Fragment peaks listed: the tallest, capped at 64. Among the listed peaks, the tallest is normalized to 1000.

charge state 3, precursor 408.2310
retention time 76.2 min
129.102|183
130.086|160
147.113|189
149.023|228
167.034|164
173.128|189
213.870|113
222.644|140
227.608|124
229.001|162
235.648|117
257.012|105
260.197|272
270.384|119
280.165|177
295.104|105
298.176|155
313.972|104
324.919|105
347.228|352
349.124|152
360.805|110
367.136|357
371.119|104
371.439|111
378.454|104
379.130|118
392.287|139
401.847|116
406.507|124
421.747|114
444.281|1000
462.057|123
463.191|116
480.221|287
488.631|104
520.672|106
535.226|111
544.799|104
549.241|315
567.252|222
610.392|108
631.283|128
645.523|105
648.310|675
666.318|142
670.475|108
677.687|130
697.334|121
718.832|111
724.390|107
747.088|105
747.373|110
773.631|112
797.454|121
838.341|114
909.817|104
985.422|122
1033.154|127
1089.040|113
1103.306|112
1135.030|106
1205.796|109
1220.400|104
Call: DNHLSVIPSLK (confidence 99%)
Modifications: none
Molecular formula: C54H91N15O17
Calculated monoisotopic mass: 1221.6717 Da
Error: -0.5 ppm
Intensity explained: 47%
Backbone bonds with an ion: 8 of 10
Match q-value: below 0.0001
From protein: Protein phosphatase 1 regulatory subunit 7 (CHLRE_05g234655v5, A8JDZ2)
Residues: 79-89
Precursor neutral mass: 1221.671 Da
Residues whose order the peaks leave open: D1-H3
Identified fragments: 129.10 [y1-H2O+] | 130.09 [y1-NH3+] | 147.11 [y1+] | 222.64 [y4++] | 260.20 [y2+] | 280.17 [internal IPS-H2O] | 298.18 [internal IPS] | 347.23 [y3+] | 349.12 [b3-H2O+] | 367.14 [b3+] | 444.28 [y4+] | 463.19 [b4-NH3+] | 480.22 [b4+] | 549.24 [b5-H2O+] | 567.25 [b5+] | 648.31 [b6-H2O+] | 666.32 [b6+]

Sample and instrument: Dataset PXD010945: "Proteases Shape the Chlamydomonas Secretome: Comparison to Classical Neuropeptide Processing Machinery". The specimen is from Chlamydomonas reinhardtii. Sample conditions: material: soluble secretome of mating gametes; extract: SDS-PAGE gel slice, tryptic digest. The protease used was trypsin. Instrument for these spectra: Orbitrap Fusion.